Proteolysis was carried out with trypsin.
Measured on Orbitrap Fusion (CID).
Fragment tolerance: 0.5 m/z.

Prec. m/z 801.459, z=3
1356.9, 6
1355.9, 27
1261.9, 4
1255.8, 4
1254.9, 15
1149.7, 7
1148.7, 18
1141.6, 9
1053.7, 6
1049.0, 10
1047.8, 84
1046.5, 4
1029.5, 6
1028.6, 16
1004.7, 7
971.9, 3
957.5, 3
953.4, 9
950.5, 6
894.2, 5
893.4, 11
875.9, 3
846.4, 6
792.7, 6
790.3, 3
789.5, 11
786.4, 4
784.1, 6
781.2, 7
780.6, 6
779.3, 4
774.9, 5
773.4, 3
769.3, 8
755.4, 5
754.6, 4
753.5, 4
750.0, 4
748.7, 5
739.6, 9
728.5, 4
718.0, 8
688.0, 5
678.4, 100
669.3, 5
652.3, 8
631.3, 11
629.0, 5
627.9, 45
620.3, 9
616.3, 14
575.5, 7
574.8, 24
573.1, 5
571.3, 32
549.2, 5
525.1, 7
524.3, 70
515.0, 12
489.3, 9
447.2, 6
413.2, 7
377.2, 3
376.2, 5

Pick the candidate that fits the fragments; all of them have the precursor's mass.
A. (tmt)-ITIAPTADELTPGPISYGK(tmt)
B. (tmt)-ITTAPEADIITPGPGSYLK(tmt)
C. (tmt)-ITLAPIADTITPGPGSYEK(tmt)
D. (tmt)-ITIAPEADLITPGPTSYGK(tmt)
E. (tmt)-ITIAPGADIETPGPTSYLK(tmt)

B, which is (tmt)-ITTAPEADIITPGPGSYLK(tmt).

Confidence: near certain, 99%
Annotation: 376.2 y_1, 489.3 y_2, 515.0 b_8^2, 524.3 y_8^2, 571.3 b_9^2, 574.8 y_9^2, 616.3 b_4, 627.9 b_10^2, 631.3 y_10^2, 652.3 y_3, 678.4 b_11^2, 688.0 y_11^2, 718.0 b_12-H2O^2, 739.6 y_4, 755.4 b_13^2, 781.2 y_13^2, 893.4 y_6, 950.5 y_7, 957.5 b_17^2, 1028.6 b_8, 1047.8 y_8, 1141.6 b_9, 1148.7 y_9, 1149.7 y_9 M+1, 1254.9 b_10, 1255.8 b_10 M+1, 1261.9 y_10, 1355.9 b_11